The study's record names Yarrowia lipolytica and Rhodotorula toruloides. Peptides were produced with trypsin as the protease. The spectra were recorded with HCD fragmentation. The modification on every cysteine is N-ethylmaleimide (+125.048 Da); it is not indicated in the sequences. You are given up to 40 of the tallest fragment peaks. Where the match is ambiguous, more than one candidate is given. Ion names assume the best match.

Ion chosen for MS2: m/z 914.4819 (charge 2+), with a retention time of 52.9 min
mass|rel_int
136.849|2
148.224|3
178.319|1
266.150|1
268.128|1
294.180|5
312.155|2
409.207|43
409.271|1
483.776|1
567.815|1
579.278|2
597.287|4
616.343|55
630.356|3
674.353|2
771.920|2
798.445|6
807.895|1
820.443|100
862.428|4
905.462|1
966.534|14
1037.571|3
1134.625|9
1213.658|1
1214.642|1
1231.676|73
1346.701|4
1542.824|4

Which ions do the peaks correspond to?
{"820.44": "y17^2+", "1231.68": "y13", "616.34": "y13^2+", "409.21": "int PPVD", "966.53": "y10", "1134.63": "y12", "798.45": "y8", "294.18": "int PPV", "1542.82": "y16", "1346.70": "y14", "597.29": "b6", "862.43": "b9", "1037.57": "y11", "630.36": "y6", "579.28": "b6-H2O", "312.16": "int PVD", "771.92": "y16^2+", "268.13": "b3-H2O", "1213.66": "y13-H2O", "567.82": "y12^2+", "266.15": "int PPA", "483.78": "y10^2+", "1214.64": "y13-NH3"}

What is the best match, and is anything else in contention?
  TSPPVDPPAPAPAPTLGSR: 99%

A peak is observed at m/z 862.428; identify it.
The ion b9 accounts for m/z 862.428: the first 9 residues (TSPPVDPPA), charge 1+.

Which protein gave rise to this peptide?
GTPase activating protein (AAT19DRAFT_10181, A0A2T0A022, Rhodotorula toruloides), residues 290 to 308; number of other genes with the same peptide: 1.